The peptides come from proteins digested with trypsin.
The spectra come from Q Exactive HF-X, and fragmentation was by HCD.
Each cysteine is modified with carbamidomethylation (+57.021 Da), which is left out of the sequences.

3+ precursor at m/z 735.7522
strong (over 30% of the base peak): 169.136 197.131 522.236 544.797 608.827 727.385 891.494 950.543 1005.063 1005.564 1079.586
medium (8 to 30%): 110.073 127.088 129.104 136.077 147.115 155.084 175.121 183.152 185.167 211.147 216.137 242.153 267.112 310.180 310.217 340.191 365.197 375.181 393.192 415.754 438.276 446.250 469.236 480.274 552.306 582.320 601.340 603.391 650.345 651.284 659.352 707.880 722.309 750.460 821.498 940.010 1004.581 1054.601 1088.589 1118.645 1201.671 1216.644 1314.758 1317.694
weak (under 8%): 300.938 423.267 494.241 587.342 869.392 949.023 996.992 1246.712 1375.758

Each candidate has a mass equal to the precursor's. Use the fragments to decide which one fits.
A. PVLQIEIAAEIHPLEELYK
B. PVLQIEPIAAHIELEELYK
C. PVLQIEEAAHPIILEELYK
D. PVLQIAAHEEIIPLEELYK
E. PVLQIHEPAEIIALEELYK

Candidate D. The counts of b and y ions that match are 12 for A, 9 for B, 11 for C, 21 for D and 9 for E.

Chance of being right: 0.99
Fragment ions: 169.136 = a2 | 891.494 = y7 | 197.131 = b2 | 544.797 = b10²⁺ | 1005.564 = y17²⁺+i | 1005.063 = y17²⁺ | 110.073 = imm. H | 469.236 = PLEE internal | 446.250 = y7²⁺ | 601.340 = b11²⁺ | 310.180 = y2 | 1004.581 = y8 | 242.153 = LQ internal | 340.191 = PLE internal | 1201.671 = b11 | 310.217 = b3 | 582.320 = PLEEL internal | 183.152 = IP-CO internal | 1088.589 = b10 | 147.115 = y1 | 267.112 = HE internal | 136.077 = imm. Y | 129.104 = y1-H2O | 480.274 = b9²⁺ | 438.276 = b4 | 1314.758 = b12 | 415.754 = b8²⁺ | 211.147 = IP internal | 552.306 = y4 | 1054.601 = y18²⁺ | 1246.712 = y10 | 1375.758 = y11 | 423.267 = y3